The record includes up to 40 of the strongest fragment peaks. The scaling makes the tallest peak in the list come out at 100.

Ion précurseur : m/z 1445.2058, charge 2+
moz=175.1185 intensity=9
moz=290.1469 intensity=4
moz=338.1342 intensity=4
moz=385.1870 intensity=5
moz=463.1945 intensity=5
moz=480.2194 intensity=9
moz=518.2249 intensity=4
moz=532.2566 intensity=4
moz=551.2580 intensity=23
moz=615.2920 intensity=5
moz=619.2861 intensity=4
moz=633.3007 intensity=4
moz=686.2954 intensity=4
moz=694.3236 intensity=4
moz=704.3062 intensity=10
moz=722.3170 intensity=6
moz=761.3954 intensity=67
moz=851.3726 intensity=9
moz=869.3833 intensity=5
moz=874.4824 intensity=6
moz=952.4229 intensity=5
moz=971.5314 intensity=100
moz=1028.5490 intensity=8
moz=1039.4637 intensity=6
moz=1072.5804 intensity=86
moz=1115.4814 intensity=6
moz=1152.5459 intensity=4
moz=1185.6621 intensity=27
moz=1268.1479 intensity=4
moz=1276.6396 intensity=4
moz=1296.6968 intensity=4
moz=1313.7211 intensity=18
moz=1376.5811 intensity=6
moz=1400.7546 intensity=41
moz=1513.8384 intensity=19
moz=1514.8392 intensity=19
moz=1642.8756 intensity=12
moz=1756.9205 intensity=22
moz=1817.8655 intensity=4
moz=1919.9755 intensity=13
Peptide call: SYSPTWFTYNELSQITPLPIAW(+3.99)DR (prob. 90%)
Molecular formula: C135H193N31O40; Calculated mass: 2888.4021 Da; Share of listed intensity explained: 93%; Backbone bonds with an ion: 18 of 23; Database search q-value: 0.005; From protein: Periplasmic oligopeptide-binding protein (oppA, A0A0D8FXN5); Location: 191-214; Taxon: Ferrimicrobium acidiphilum; Observed mass: 2888.397 Da; Order taken from the database: S1-S3, P4-W6, P19-I20
Annotated peaks:
moz=175.1185 intensity=9 annotation=y1
moz=290.1469 intensity=4 annotation=y2
moz=338.1342 intensity=4 annotation=b3
moz=385.1870 intensity=5 annotation=int. PTW
moz=463.1945 intensity=5 annotation=y3-NH3
moz=480.2194 intensity=9 annotation=y3
moz=518.2249 intensity=4 annotation=b5-H2O
moz=532.2566 intensity=4 annotation=int. PTWF
moz=551.2580 intensity=23 annotation=y4
moz=615.2920 intensity=5 annotation=?
moz=619.2861 intensity=4 annotation=?
moz=633.3007 intensity=4 annotation=int. PTWFT
moz=686.2954 intensity=4 annotation=?
moz=694.3236 intensity=4 annotation=a6
moz=704.3062 intensity=10 annotation=b6-H2O
moz=722.3170 intensity=6 annotation=b6
moz=761.3954 intensity=67 annotation=y6
moz=851.3726 intensity=9 annotation=b7-H2O
moz=869.3833 intensity=5 annotation=b7
moz=874.4824 intensity=6 annotation=y7
moz=952.4229 intensity=5 annotation=b8-H2O
moz=971.5314 intensity=100 annotation=y8
moz=1028.5490 intensity=8 annotation=?
moz=1039.4637 intensity=6 annotation=?
moz=1072.5804 intensity=86 annotation=y9
moz=1115.4814 intensity=6 annotation=b9-H2O
moz=1152.5459 intensity=4 annotation=?
moz=1185.6621 intensity=27 annotation=y10
moz=1268.1479 intensity=4 annotation=?
moz=1276.6396 intensity=4 annotation=y21++
moz=1296.6968 intensity=4 annotation=y11-NH3
moz=1313.7211 intensity=18 annotation=y11
moz=1376.5811 intensity=6 annotation=b11
moz=1400.7546 intensity=41 annotation=y12
moz=1513.8384 intensity=19 annotation=y13
moz=1514.8392 intensity=19 annotation=y13 13C
moz=1642.8756 intensity=12 annotation=y14
moz=1756.9205 intensity=22 annotation=y15
moz=1817.8655 intensity=4 annotation=?
moz=1919.9755 intensity=13 annotation=y16

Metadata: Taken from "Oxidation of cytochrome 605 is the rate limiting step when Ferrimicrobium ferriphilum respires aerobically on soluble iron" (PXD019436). The biological source of the sample is Ferrimicrobium acidiphilum DSM 19497. Conditions of this sample: strain: DSM 19497; material: cells. For digestion, trypsin was used. Instrument: Orbitrap Fusion (fragmentation by HCD).